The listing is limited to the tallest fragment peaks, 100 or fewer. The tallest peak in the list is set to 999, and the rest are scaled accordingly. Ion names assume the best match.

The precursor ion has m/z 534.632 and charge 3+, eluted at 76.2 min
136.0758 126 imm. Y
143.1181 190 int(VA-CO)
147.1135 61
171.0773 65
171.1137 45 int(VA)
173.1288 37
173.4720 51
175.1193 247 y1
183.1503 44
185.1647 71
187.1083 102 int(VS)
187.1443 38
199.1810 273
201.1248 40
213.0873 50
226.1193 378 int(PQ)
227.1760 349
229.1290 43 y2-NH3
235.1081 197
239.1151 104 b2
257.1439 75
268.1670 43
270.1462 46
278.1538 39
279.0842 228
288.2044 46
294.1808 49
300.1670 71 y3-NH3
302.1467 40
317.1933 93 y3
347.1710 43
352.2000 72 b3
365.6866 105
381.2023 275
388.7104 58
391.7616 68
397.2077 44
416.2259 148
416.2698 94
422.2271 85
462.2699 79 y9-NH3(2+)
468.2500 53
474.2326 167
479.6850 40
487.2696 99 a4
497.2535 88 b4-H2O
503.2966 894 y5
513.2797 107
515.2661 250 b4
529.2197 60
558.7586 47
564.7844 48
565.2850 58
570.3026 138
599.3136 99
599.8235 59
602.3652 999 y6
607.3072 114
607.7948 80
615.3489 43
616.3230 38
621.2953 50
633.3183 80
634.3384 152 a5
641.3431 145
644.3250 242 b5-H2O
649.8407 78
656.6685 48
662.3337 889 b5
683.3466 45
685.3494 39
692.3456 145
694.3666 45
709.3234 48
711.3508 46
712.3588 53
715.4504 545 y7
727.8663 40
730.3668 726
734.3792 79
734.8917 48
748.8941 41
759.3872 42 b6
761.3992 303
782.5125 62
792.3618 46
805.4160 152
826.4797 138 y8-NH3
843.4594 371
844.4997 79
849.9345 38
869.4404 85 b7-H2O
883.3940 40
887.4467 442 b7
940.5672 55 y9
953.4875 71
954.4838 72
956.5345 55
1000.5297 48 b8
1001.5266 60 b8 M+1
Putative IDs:
1. HTLYFPQIVSVAAR | confident, 99%
Molecular formula: C75H116N20O19; Monoisotopic mass: 1600.8726 Da; Backbone bonds with an ion: 10 of 13; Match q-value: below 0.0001; From protein: Isochorismatase domain containing 2 (ISOC2, A0A5G2QW66); Observed mass: 1600.874 Da; Residues the ladder does not order: H1-T2, S10-V11

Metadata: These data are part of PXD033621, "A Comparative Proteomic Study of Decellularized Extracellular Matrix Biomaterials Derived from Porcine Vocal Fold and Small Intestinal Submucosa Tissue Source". The sample is from Sus scrofa. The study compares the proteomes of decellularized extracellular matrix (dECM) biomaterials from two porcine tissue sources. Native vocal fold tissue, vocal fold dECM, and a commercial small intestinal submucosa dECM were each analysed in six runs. Conditions of this sample: material: vocal fold; treatment: decellularized. Protein digestion was performed with trypsin. Tandem mass spectra were obtained on Orbitrap Fusion.